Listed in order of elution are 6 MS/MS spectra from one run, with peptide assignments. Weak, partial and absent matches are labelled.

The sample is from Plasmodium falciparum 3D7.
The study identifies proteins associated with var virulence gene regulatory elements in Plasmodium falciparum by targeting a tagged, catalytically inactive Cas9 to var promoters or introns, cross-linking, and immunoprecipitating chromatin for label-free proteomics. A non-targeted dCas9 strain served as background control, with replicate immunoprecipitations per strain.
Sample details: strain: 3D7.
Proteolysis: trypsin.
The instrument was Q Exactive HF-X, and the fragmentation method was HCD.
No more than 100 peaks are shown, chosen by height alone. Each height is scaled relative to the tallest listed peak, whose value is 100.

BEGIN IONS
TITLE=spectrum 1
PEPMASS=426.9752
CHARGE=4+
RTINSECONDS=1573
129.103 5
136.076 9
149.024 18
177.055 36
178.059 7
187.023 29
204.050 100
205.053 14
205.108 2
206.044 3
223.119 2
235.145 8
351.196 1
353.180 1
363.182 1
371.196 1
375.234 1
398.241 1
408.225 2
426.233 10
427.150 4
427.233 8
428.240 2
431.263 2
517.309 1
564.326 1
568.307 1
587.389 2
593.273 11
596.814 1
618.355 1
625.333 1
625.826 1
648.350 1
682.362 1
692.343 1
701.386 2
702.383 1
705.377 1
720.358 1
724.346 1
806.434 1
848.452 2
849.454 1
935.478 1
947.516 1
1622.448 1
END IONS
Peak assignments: 517.309 = y4; 618.355 = y5; 705.377 = y6; 806.434 = y7; 935.478 = y8; 625.333 = y11++; 129.103 = y1-H2O
Best hit: LDNIDAKETSTVDRK (60%); alternatively something else (40%)

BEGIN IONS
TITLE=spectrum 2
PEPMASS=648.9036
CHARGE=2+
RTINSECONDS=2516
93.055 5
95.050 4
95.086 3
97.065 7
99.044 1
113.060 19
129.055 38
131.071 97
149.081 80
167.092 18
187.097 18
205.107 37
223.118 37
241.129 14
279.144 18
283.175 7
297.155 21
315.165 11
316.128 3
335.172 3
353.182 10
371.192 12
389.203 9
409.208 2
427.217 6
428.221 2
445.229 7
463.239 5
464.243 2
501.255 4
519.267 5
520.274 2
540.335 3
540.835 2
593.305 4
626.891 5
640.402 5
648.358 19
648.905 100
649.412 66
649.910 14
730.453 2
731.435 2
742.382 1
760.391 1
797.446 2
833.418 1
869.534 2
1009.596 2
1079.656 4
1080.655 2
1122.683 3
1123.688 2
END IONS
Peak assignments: 730.453 = y6; 797.446 = b7; 1009.596 = b9; 1122.683 = b10; 869.534 = y7-NH3; 1079.656 = y9-NH3; 540.335 = y9-NH3++; 640.402 = parent-NH3++; 648.905 = parent++; 540.835 = y9-NH3++ M+1; 649.412 = parent++ M+1; 649.910 = parent++ M+2; 1080.655 = y9-NH3 M+1; 1123.688 = b10 M+1
Best hit: VTPIRTEVIIR (90%)
Modified residues: none

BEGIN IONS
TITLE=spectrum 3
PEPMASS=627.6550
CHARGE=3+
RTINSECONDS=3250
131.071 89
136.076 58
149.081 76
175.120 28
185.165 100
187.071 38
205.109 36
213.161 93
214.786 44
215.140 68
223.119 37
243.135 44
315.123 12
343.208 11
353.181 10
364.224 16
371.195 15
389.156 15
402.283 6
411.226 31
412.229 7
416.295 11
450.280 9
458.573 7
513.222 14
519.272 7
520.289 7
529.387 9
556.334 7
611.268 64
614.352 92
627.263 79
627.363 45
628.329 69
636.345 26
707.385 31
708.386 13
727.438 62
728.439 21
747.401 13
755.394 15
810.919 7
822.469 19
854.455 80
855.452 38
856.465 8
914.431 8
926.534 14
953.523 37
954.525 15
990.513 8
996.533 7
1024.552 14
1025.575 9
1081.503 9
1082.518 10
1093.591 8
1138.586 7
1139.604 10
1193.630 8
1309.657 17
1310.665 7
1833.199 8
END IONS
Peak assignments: 175.120 = y1; 450.280 = y3; 636.345 = y5; 707.385 = y6; 854.455 = y7; 953.523 = y8; 1024.552 = y9; 1138.586 = y10; 1309.657 = y12; 755.394 = y14++; 243.135 = b2; 810.919 = y15-H2O++; 215.140 = a2; 708.386 = y6 M+1; 855.452 = y7 M+1; 954.525 = y8 M+1; 1310.665 = y12 M+1
Best hit: IEESLGNNAVFAGEKFR (99%)
Modified residues: none

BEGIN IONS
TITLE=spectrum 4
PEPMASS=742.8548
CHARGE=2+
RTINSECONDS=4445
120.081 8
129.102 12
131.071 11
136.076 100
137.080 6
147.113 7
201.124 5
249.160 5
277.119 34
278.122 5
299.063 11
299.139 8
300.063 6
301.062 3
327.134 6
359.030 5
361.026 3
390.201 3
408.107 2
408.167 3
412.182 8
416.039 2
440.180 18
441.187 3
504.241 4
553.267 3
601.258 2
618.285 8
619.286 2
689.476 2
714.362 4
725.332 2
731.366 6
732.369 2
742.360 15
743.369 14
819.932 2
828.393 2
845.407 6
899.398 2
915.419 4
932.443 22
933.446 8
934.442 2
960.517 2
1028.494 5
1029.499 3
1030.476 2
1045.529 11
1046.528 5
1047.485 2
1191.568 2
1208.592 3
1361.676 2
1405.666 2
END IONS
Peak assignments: 147.113 = y1; 390.201 = y3; 504.241 = y4; 618.285 = y5; 731.366 = y6; 845.407 = y7; 932.443 = y8; 1045.529 = y9; 1208.592 = y10; 277.119 = b2; 440.180 = b3; 553.267 = b4; 129.102 = y1-H2O; 601.258 = y5-NH3; 828.393 = y7-NH3; 915.419 = y8-NH3; 1028.494 = y9-NH3; 1191.568 = y10-NH3; 412.182 = a3; 201.124 = internal-LS; 299.139 = internal-YY-CO; 327.134 = internal-YY; 136.076 = immonium Y; 137.080 = immonium Y M+1; 278.122 = b2 M+1; 441.187 = b3 M+1; 619.286 = y5 M+1; 732.369 = y6 M+1; 933.446 = y8 M+1; 934.442 = y8 M+2; 1029.499 = y9-NH3 M+1; 1046.528 = y9 M+1
Best hit: (ac)-AYYLSNLNNNEK (99%)
Modified residues: acetylation on the N-terminus

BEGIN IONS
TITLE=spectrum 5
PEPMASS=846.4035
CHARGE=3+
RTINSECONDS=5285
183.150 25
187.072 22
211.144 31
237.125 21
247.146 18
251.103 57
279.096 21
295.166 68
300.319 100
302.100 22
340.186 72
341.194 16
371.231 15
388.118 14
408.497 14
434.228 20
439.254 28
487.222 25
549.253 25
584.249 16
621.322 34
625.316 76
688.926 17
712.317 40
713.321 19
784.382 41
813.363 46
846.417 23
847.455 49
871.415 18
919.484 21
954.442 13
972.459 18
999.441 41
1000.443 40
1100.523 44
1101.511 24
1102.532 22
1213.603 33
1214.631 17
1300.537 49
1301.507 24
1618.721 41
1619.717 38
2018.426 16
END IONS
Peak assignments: 295.166 = y2; 919.484 = y8; 371.231 = b3; 621.322 = b5; 784.382 = b6; 871.415 = b7; 972.459 = b8; 1100.523 = b9; 1213.603 = b10; 1618.721 = b13; 954.442 = b8-H2O; 340.186 = internal-PLE; 439.254 = internal-PLEV; 487.222 = internal-EM(ox)PL; 625.316 = internal-PLEVAD; 1619.717 = b13 M+1
Best hit: KIESYYSTQIEEM(ox)PLEVADYL (90%)
Modified residues: oxidation on M13

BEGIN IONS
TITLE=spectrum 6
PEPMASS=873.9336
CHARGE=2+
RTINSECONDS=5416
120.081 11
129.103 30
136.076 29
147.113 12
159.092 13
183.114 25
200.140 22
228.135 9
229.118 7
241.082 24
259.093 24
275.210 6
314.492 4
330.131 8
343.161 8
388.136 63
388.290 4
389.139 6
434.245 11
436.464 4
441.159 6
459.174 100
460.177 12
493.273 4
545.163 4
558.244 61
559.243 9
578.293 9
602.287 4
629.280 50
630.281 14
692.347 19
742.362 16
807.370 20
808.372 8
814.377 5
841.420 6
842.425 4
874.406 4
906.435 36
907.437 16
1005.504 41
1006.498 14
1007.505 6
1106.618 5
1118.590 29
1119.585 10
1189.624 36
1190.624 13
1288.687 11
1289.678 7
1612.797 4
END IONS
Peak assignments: 147.113 = y1; 434.245 = y4; 578.293 = y6; 692.347 = y7; 807.370 = y8; 906.435 = y9; 1005.504 = y10; 1118.590 = y11; 1189.624 = y12; 1288.687 = y13; 259.093 = b2; 388.136 = b3; 459.174 = b4; 558.244 = b5; 629.280 = b6; 742.362 = b7; 129.103 = y1-H2O; 241.082 = b2-H2O; 441.159 = b4-H2O; 330.131 = internal-EEA; 389.139 = b3 M+1; 460.177 = b4 M+1; 559.243 = b5 M+1; 630.281 = b6 M+1; 808.372 = y8 M+1; 907.437 = y9 M+1; 1006.498 = y10 M+1; 1007.505 = y10 M+2; 1119.585 = y11 M+1; 1190.624 = y12 M+1
Best hit: (ac)-SEEAVALVVDNGSGMVK (99%)
Modified residues: acetylation on the N-terminus